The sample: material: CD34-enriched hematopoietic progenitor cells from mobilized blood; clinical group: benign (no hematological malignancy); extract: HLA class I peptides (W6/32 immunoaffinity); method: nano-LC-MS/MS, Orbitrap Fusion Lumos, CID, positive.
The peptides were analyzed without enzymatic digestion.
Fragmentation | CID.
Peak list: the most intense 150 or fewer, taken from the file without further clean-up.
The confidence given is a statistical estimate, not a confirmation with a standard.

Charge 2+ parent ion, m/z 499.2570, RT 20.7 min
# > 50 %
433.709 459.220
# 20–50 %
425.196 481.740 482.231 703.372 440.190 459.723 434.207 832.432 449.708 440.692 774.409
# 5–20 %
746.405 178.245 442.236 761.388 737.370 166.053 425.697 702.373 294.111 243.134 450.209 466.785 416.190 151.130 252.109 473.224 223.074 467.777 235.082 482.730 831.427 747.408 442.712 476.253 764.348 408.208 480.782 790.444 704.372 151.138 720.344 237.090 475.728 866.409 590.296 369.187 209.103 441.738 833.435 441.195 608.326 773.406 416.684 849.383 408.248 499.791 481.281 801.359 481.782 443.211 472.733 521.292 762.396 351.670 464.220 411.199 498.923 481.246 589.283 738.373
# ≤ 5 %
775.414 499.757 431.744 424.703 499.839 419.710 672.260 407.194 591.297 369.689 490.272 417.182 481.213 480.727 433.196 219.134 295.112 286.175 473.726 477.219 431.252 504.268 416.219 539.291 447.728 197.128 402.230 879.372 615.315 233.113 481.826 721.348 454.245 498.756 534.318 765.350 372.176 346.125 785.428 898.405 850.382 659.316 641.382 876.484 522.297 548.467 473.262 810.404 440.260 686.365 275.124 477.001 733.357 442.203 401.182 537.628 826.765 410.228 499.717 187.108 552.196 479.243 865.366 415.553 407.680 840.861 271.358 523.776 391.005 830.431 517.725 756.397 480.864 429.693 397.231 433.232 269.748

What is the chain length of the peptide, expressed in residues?
It has 8 residues.

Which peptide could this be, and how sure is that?
NHRLSEEL (very high)

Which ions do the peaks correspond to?
b2-NH3 at 235.082, y2-H2O at 243.134, b2 at 252.109, internal SEE at 346.125, b6++ at 369.187, b6++ isotope at 369.689, y3-H2O at 372.176, b3 at 408.208, b7-H2O++ at 424.703, b7-NH3++ at 425.196, b7-NH3++ isotope at 425.697, y7-H2O++ at 433.232, b7++ at 433.709, b7++ isotope at 434.207, y7++ at 442.236, y4 at 477.219, b4-NH3 at 504.268, b4 at 521.292, b4 isotope at 522.297, y5 at 590.296, y5 isotope at 591.297, b5 at 608.326, b6-NH3 at 720.344, b6-NH3 isotope at 721.348, b6 at 737.370, b6 isotope at 738.373, y6 at 746.405, y6 isotope at 747.408, b7-NH3 at 849.383, b7-NH3 isotope at 850.382, b7 at 866.409
Further peaks fit a co-eluting peptide: HHSNLIAGM(ox) (2+), giving y1 at 166.053, y2 at 223.074, b2 at 275.124, y3 at 294.111, y4 at 407.194, b5 at 589.283, b7 at 773.406, b8 at 830.431